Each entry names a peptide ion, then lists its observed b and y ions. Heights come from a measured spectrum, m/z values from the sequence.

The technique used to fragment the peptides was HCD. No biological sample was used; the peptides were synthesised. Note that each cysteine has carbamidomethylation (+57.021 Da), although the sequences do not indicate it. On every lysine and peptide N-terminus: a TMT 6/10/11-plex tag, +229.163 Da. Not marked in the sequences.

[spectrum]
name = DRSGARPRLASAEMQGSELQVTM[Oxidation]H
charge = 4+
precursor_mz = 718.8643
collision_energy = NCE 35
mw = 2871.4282
      Peak m/z  intensity (%)     assignment
       156.077            100             y1
       251.153              2           b2++
       303.112             15             y2
       345.197             13             b1
       404.160             24             y3
       436.749              4           b6++
       489.950              3         b12+++
       503.228             11             y4
       532.964             29         b13+++
       576.644             18         b14+++
       619.330             30         b15+++
       631.287              6             y5
       638.337             20         b16+++
       667.348             10         b17+++
       710.362             54         b18+++
       734.421              5          b12++
       744.371              5             y6
       748.057             21         b19+++
       790.743             32         b20+++
       798.942             18          b13++
       823.766              9         b21+++
       857.448              6         b22+++
       864.462             11          b14++
       906.460              4         b23+++
       928.492              5          b15++
       957.002              4          b16++
      1017.467              5             y9
      1065.040              4          b18++

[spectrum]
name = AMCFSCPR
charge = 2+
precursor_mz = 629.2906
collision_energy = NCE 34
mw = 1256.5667
      Peak m/z  intensity (%)     assignment
       175.119             95             y1
       272.172             63             y2
       301.207            100             b1
       432.248             47             b2
       519.234             18             y4
       592.278             85             b3
       666.303             23             y5
       739.347             45             b4
       826.379             87             b5
       957.374             63             y7
       986.410             57             b6

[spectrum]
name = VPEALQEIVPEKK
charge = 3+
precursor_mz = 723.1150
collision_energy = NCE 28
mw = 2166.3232
      Peak m/z  intensity (%)     assignment
       329.239             60             b1
       367.270              7           y2++
       376.276              7             y1
       480.318             53           y4++
       529.852             16           y5++
       555.334             13             b3
       586.394              9           y6++
       626.371             32             b4
       650.916              6           y7++
       714.945              7           y8++
       733.534              8             y2
       739.455             24             b5
       771.487              5           y9++
       807.006              8          y10++
       862.576              3             y3
       867.514             10             b6
       871.527              2          y11++
       896.535              2          b12++
       920.053             66          y12++
       959.629            100             y4
       996.556             32             b7
      1058.697             22             y5
      1109.640             13             b8
      1171.781              7             y6
      1208.709             10             b9
      1300.824              7             y7
      1428.883              3             y8

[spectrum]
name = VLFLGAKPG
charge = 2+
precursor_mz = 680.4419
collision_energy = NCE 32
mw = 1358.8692
      Peak m/z  intensity (%)     assignment
       173.092              2             y2
       329.239             30             b1
       442.323             24             b2
       530.350              9             y3
       589.391             25             b3
       594.399            100           b7++
       601.387              6             y4
       642.926              2           b8++
       658.409             32             y5
       702.475             23             b4
       759.497              9             b5
       771.493             19             y6
       830.534             12             b6
       918.561             23             y7
      1031.645             38             y8
      1187.792              2             b7